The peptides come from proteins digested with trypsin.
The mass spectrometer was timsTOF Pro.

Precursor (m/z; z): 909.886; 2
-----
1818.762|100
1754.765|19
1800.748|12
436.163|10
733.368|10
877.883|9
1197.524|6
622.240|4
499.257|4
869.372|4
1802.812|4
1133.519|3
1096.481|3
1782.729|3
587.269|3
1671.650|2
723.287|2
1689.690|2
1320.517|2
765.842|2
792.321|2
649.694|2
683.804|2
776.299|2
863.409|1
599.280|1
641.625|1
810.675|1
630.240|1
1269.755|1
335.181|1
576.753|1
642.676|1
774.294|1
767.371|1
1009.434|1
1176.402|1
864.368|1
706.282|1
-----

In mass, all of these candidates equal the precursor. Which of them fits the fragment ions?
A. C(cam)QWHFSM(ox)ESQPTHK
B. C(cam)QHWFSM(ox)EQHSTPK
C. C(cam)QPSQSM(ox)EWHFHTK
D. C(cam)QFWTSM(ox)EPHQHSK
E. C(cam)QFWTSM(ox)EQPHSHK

The answer is C(cam)QFWTSM(ox)EPHQHSK, option D.

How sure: secure
Peak identities: [(436.16, "b3"), (499.26, "y4"), (587.27, "internal-PHQHS"), (599.28, "y10++"), (622.24, "b4"), (683.80, "y11-NH3++"), (723.29, "b5"), (733.37, "y6"), (765.84, "y12++"), (792.32, "b6-H2O"), (877.88, "precursor-CH4SO++"), (1009.43, "y8"), (1096.48, "y9"), (1133.52, "y10-CH4SO"), (1197.52, "y10"), (1320.52, "b10"), (1818.76, "precursor")]